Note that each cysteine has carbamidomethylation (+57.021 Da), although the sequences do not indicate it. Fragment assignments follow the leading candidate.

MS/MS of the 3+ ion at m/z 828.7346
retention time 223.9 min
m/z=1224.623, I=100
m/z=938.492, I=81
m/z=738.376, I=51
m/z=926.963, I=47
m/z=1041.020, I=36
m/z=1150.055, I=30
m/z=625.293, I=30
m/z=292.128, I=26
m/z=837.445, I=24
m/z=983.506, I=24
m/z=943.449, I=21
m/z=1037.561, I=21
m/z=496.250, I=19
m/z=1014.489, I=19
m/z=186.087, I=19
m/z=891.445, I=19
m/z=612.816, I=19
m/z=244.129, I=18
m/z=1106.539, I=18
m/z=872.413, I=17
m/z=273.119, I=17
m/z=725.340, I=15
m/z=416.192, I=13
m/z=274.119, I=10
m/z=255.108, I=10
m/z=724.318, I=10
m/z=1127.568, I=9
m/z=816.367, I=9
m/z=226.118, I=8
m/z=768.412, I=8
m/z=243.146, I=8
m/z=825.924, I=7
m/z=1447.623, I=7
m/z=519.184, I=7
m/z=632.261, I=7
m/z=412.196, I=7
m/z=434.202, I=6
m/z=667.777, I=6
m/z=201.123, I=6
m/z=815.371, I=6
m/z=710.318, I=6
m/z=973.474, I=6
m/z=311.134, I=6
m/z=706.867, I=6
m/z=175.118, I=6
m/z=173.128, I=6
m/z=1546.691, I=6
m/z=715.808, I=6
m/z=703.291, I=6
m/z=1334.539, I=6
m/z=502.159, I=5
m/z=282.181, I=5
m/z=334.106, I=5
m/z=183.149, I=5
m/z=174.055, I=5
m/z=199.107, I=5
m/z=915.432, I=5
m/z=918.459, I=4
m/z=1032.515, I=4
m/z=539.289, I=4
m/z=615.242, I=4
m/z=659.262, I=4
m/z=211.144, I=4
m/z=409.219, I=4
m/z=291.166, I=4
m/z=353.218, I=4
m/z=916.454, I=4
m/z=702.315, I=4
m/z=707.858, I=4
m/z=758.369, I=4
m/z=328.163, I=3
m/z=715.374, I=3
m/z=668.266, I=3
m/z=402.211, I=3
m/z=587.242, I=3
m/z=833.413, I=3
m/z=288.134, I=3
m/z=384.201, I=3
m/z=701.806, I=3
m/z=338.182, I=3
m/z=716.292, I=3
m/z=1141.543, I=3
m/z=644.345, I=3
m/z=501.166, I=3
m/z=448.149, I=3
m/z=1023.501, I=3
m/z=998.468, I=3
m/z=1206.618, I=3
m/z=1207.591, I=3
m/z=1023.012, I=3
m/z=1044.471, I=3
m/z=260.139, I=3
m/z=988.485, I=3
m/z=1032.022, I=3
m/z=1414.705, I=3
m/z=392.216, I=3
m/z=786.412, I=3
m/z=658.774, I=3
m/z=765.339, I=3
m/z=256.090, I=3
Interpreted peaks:
175.118 y1+ +R
338.182 y2+ +Y
409.219 y3+ +A
496.250 y4+ +S
625.293 y5+ +E
738.376 y6+ +I
837.445 y7+ +V
938.492 y8+ +T
1037.561 y9+ +V
768.412 y13++
825.924 y14++ +D
891.445 y15++ +M
926.963 y16++ +A
983.506 y17++ +I
1041.020 y18++ +D
1106.539 y19++ +M
1150.055 y20++ +S
186.087 b2+ +AN
273.119 b3+ +S
519.184 b5+ +MD
1334.539 b12+
667.777 b12++
1447.623 b13+ +L
724.318 b13++
1546.691 b14+ +V
1032.022 y18-H2O++
1032.515 y18-NH3++
1141.543 y20-NH3++
255.108 b3-H2O+
256.090 b3-NH3+
502.159 b5-NH3+
615.242 b6-NH3+
658.774 b12-H2O++
659.262 b12-NH3++
715.808 b13-NH3++
765.339 b14-NH3++
815.371 b15-H2O++
173.128 int. VT-CO
201.123 int. VT
334.106 int. SMD
448.149 int. NSMD
Proposed peptide: ANSMDIAMDRDNLVTVIESAYR
How sure: 99%
Modified residues: none
Precursor error: +1.4 ppm
Intensity explained: 55%
Bonds covered: 18 of 21
Neutral mass: 2483.182 Da
Order not fixed by the main ion series: A1-N2, R10-N12

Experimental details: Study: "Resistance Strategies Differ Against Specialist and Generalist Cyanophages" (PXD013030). enzyme=trypsin. MS/MS on Q Exactive, fragmentation by HCD.